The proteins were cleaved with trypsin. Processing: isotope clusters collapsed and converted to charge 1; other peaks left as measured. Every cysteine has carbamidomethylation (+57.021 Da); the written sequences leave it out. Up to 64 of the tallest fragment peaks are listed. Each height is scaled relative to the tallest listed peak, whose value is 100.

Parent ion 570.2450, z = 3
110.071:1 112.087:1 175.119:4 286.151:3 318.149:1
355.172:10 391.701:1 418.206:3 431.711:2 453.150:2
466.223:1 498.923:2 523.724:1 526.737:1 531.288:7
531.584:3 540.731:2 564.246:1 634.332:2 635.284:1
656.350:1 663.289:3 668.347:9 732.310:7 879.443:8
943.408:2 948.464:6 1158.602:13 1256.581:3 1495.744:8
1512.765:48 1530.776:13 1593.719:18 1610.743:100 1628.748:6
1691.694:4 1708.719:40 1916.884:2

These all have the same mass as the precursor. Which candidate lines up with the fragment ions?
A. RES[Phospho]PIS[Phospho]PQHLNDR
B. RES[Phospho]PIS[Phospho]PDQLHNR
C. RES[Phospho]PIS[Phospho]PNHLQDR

It's C: RES[Phospho]PIS[Phospho]PNHLQDR. b and y ions matched: 8 for A, 8 for B and 11 for C.

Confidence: almost certain, 99%
Interpreted peaks: imm(H) (110.071), imm(R-NH3) (112.087), y_1+ (175.119), b_2+ (286.151), b_3-H3PO4+ (355.172), y_6++ (391.701), y_3+ (418.206), y_7-NH3++ (431.711), b_3+ (453.150), y_8++ (523.724), y_4+ (531.288), b_9-H3PO4++ (540.731), p-H2O+++ (564.246), b_5+ (663.289), y_5+ (668.347), b_6-H3PO4+ (732.310), y_7+ (879.443), b_8-H3PO4+ (943.408), y_8-H3PO4+ (948.464), y_10-H3PO4+ (1158.602), y_10+ (1256.581), p+ (1708.719)